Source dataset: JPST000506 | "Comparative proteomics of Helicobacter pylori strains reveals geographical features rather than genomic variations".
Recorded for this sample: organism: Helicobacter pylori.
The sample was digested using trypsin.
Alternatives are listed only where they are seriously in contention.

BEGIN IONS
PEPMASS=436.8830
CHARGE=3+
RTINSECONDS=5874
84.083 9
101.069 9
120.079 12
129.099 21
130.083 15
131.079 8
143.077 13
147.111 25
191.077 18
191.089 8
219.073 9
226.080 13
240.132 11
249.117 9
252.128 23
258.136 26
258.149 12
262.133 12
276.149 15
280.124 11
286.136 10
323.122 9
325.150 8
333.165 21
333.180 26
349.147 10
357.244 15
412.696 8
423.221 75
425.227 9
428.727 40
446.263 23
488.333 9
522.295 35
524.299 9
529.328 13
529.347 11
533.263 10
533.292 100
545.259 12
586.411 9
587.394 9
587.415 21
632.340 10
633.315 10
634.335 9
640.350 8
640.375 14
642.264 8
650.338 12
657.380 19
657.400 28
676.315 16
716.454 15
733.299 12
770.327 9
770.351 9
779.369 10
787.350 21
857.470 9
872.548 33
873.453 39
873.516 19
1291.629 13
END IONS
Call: [Carbamidomethyl]-TKEENQVFEK
Reliability: about even, 45%
Alternative assignments: TK[Carbamidomethyl]EENQVFEK - less likely, 10%; TKEE[Carbamidomethyl]NQVFEK - less likely, 10%; TKE[Carbamidomethyl]ENQVFEK - less likely, 10%
Fragment matches (first sequence):
147.111,y1
276.149,y2
423.221,y3
522.295,y4
650.338,y5
545.259,b4
787.350,b6
130.083,y1-17
258.149,y2-18
632.340,y5-18
633.315,y5-17
642.264,b5-17
770.327,b6-17
131.079,a1
101.069,imm(Q)
120.079,imm(F)